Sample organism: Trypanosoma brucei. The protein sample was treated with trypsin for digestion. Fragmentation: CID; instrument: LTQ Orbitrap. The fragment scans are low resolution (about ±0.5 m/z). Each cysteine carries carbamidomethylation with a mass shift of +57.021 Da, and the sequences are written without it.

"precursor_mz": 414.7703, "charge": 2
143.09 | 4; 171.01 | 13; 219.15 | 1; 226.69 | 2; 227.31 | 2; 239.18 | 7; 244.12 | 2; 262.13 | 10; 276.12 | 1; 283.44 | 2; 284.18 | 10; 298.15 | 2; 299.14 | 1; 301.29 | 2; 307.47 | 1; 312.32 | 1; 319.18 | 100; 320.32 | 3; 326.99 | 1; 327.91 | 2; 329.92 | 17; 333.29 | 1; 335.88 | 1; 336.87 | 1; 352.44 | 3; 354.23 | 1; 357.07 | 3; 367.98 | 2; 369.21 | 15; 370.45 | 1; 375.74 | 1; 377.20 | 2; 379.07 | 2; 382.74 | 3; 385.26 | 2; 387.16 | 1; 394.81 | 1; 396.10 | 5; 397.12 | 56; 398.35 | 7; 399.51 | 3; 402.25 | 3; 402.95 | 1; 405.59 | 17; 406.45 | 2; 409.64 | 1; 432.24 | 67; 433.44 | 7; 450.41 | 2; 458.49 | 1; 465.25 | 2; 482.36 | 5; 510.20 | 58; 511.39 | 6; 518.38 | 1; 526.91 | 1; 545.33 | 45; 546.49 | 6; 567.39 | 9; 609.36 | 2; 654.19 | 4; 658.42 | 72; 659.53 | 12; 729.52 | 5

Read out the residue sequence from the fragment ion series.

At charge 2+, a precursor m/z of 414.7703 gives a neutral mass of 827.526 Da.

y ladder (C-terminus first), start = water + proton (19.018):
y2 262.13: +243.11 = a gap consistent with D + K/Q, or E + N, or G + W, or R + S
y3 319.18: +57.05 = G
y4 432.24: +113.06 = L/I
y5 545.33: +113.09 = L/I
y6 658.42: +113.09 = L/I
y7 729.52: +71.10 = A
Last y ion to MH+: 99.01 = V

Reading from the N-terminal end, the b series starts at a proton (1.007):
b2 171.01: +170.00 = a gap consistent with A + V, or G + L/I
b3 284.18: +113.17 = L/I
b? 567.39: +283.21 = a gap consistent with P + W
What remains between the final b ion and the whole peptide (MH+, less water)? 243.13 = a gap consistent with D + K/Q, or E + N, or G + W, or R + S

That gives VALLLG[243.11]; these steps do not settle the rest. Each L may be isoleucine.

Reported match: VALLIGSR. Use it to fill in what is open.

243.11 = SR (calculated 243.133)
Total: 827.523 Da calculated, 827.526 Da from the precursor.

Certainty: almost certain, 99%
Peak annotations: {"a(2)": 143.09, "b(2)": 171.01, "y(2)": 262.13, "b(3)": 284.18, "y(3)": 319.18, "y(6)++": 329.92, "a(4)": 369.21, "precursor-H2O++": 405.59, "y(4)": 432.24, "y(4) iso1": 433.44, "a(5)": 482.36, "y(5)": 545.33, "y(5) iso1": 546.49, "b(6)": 567.39, "y(6)": 658.42, "y(6) iso1": 659.53, "y(7)": 729.52}